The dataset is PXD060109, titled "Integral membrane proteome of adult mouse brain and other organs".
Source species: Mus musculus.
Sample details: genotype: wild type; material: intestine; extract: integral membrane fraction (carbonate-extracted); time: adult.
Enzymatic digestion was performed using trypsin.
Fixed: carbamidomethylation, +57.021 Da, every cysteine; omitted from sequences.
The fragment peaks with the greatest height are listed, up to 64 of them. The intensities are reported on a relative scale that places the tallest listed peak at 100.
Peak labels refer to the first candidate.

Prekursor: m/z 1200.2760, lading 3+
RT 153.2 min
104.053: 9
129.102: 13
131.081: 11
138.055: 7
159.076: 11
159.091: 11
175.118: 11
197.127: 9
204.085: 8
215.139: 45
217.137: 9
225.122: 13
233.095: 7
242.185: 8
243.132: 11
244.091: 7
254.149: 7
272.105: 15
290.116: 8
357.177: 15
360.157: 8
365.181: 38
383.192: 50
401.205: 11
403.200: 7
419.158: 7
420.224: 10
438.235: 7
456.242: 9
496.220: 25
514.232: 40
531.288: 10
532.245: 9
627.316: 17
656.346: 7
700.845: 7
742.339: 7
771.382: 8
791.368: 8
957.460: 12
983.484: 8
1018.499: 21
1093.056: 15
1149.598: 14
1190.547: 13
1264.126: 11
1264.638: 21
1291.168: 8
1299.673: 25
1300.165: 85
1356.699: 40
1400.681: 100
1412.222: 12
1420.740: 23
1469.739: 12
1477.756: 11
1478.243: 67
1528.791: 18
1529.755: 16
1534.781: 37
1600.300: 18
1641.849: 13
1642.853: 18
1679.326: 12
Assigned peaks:
104.05	imm M
131.08	int(GT-CO)
159.08	int(GT)
159.09	imm W
175.12	y1
215.14	a2
225.12	b2-H2O
233.10	int(TM)
242.19	int(LK)
243.13	b2
244.09	int(DQ)
272.11	int(GTM-H2O)
290.12	int(GTM)
357.18	int(IDQ)
360.16	int(MID)
383.19	b4-H2O
401.21	b4
403.20	int(IGTM)
514.23	b5-H2O
531.29	y4
532.25	b5
627.32	b6-H2O
700.85	y12^2
742.34	b7-H2O
791.37	y6
983.48	b9-H2O
1018.50	y8
1190.55	y10
1264.13	y21^2
1264.64	y21^2 M+1
1291.17	b23^2
1299.67	y22^2
1400.68	y12
1477.76	y25^2
1528.79	y13
1534.78	b27^2
1641.85	y14
1642.85	y14 M+1
Leading candidate: EIGTMIDQIAETLWEQVLKPLGDNLMEENIR - very likely
PTMs: none
Elemental formula: C157H256N40O52S2
Mass error: +0.1 ppm
Share of listed intensity explained: 57%
Bond coverage: 14 of 30
From protein: Atlastin-2 (Atl2, Q6PA06)
Species: Mus musculus
Stretches of unproven order: E1-I2, G3-T4, D7-I9, E11-V17, P20-L21, G22-D23, N24-L25, M26-E27, E28-I30